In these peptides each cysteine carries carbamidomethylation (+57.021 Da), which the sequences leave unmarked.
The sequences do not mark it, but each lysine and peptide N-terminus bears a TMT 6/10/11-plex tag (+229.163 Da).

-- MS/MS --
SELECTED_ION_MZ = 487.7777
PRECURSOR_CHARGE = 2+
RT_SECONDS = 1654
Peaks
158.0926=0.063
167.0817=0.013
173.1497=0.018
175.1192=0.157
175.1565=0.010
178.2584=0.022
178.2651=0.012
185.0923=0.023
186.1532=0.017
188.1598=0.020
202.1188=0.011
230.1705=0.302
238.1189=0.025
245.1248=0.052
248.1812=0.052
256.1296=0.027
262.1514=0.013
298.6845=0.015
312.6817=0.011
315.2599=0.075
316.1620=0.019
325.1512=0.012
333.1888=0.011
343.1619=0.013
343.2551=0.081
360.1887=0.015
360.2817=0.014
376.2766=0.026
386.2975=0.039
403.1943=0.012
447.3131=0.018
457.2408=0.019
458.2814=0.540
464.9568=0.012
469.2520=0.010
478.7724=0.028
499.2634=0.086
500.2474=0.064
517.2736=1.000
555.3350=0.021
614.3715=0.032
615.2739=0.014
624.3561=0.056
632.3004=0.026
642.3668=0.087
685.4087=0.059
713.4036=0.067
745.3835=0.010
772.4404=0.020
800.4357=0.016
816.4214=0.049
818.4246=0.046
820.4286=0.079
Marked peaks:
175.1192 y1 +R
262.1514 y2 +S
333.1888 y3 +A
517.2736 y5 +PS
632.3004 y6 +D
343.2551 b1 +I
458.2814 b2 +D
555.3350 b3 +P
642.3668 b4 +S
713.4036 b5 +A
800.4357 b6 +S
158.0926 y1-NH3
245.1248 y2-NH3
316.1620 y3-NH3
403.1943 y4-NH3
499.2634 y5-H2O
500.2474 y5-NH3
615.2739 y6-NH3
624.3561 b4-H2O
315.2599 a1
614.3715 a4
685.4087 a5
772.4404 a6
478.7724 precursor-H2O(2+)
167.0817 internal PS-H2O
185.0923 internal PS
238.1189 internal PSA-H2O
256.1296 internal PSA
343.1619 internal PSAS
230.1705 cleaved tag
Interpretation: IDPSASR (0.99)
Monoisotopic mass: 973.5395 Da; Explained intensity: 85%; Bonds covered: 6 of 6; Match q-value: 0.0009

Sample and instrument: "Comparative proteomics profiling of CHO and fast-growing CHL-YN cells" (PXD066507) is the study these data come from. The origin of the sample is Cricetulus griseus. Recorded for this sample: tmt channels: CHO-K1-IgG cells, CHL-YN-IgG cells, lung tissue (triplicates); fraction: 24. Enzyme: trypsin. Instrument: Orbitrap Fusion Lumos, HCD.